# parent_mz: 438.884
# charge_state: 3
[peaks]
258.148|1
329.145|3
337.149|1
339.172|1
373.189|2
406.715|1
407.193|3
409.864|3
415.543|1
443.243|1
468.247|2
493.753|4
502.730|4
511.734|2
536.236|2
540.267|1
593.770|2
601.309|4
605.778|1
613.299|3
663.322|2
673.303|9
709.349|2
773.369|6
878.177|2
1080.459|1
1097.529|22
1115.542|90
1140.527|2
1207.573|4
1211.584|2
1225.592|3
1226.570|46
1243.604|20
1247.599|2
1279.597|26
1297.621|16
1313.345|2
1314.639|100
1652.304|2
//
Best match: AQEK[hydroxyisobutyryl]VHEMEK
Assignment confidence: probable, 90%
Elemental formula: C55H91N15O20S
Theoretical neutral mass: 1313.6286 Da
Matched intensity: 77%
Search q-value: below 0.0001
Organism: Mus musculus
Neutral mass: 1313.630 Da
Order not fixed by the main ion series: K4-V5, M8-K10
Annotated peaks:
- y3 +MEK, 407.193
- y4 +E, 536.236
- y5 +H, 673.303
- y5^2+, 337.149
- y7^2+ +K[hydroxyisobutyryl]V, 493.753
- y8 +E, 1115.542
- y9 +Q, 1243.604
- b3 +AQE, 329.145
- y2-18, 258.148
- y8-18, 1097.529
- y9-18, 1225.592
- y9-17, 1226.570
- y9-18^2+, 613.299
- b8-17^2+, 511.734
- precursor, 1314.639

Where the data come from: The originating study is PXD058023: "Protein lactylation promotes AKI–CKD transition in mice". The sample under study is from Mus musculus. Conditions of this sample: material: kidney. Peptides were produced with trypsin as the protease. The data come from timsTOF Pro. Where isotope peaks gave a fragment's charge, it was converted to its singly charged m/z.